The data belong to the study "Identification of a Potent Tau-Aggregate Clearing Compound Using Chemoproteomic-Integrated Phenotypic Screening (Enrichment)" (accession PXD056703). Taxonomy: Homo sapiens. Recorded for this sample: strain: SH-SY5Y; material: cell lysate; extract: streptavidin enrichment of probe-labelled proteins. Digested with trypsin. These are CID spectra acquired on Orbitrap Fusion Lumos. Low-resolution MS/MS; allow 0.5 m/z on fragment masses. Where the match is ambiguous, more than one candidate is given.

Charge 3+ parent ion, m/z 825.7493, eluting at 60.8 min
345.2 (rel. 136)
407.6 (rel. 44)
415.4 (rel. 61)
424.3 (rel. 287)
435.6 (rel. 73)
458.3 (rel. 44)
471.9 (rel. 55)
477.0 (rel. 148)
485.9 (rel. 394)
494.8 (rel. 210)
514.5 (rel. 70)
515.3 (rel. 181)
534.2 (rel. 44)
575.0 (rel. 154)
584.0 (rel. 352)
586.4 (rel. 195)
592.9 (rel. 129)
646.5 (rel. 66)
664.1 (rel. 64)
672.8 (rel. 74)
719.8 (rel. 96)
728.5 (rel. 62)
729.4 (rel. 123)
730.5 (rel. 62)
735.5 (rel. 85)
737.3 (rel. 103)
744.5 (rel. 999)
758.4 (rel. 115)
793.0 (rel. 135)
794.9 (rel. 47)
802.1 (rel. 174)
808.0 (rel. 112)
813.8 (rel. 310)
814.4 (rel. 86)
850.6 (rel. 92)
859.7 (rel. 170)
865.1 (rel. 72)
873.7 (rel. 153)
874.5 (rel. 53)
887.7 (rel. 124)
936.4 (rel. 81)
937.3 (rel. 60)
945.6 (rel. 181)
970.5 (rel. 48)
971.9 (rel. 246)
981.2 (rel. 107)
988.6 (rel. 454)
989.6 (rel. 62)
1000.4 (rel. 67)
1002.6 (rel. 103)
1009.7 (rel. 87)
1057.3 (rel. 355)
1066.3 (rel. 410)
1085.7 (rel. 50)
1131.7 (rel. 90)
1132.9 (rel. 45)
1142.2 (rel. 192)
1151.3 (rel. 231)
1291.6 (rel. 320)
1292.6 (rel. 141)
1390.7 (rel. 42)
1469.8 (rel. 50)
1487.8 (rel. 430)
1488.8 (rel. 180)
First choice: K(+229.16)GVSQTGTPVC(+57.02)EEDGDAGLGIR
Match confidence: 80%
Next best: (+229.16)-KGVSQTGTPVC(+57.02)EEDGDAGLGIR [15%]
Positional isomers that this scan does not fully resolve.
Protein: TP53-binding protein 1 (TP53BP1, Q12888)
Taxon: Homo sapiens
Observed mass: 2474.226 Da
Assigned peaks (first sequence): [(345.2, "y3"), (458.3, "y4"), (515.3, "y5"), (586.4, "y6"), (758.4, "y8"), (1002.6, "y10"), (1131.7, "y11"), (1291.6, "y12"), (646.5, "y12++"), (1390.7, "y13"), (1487.8, "y14"), (744.5, "y14++"), (794.9, "y15++"), (415.4, "b2"), (514.5, "b3"), (729.4, "b5"), (887.7, "b7"), (988.6, "b8"), (494.8, "b8++"), (1085.7, "b9"), (592.9, "b10++"), (672.8, "b11++"), (737.3, "b12++"), (802.1, "b13++"), (859.7, "b14++"), (945.6, "b16++"), (981.2, "b17++"), (1009.7, "b18++"), (1066.3, "b19++"), (1151.3, "b21++"), (1469.8, "y14-H2O"), (735.5, "y14-H2O++"), (814.4, "y16-H2O++"), (865.1, "y17-H2O++"), (970.5, "b8-H2O"), (664.1, "b11-H2O++"), (728.5, "b12-H2O++"), (793.0, "b13-H2O++"), (850.6, "b14-H2O++"), (936.4, "b16-H2O++"), (971.9, "b17-H2O++"), (1057.3, "b19-H2O++"), (1142.2, "b21-H2O++"), (873.7, "y9 or y17++"), (730.5, "b5 iso1"), (989.6, "b8 iso1"), (1132.9, "y11 iso1"), (1292.6, "y12 iso1"), (1488.8, "y14 iso1")]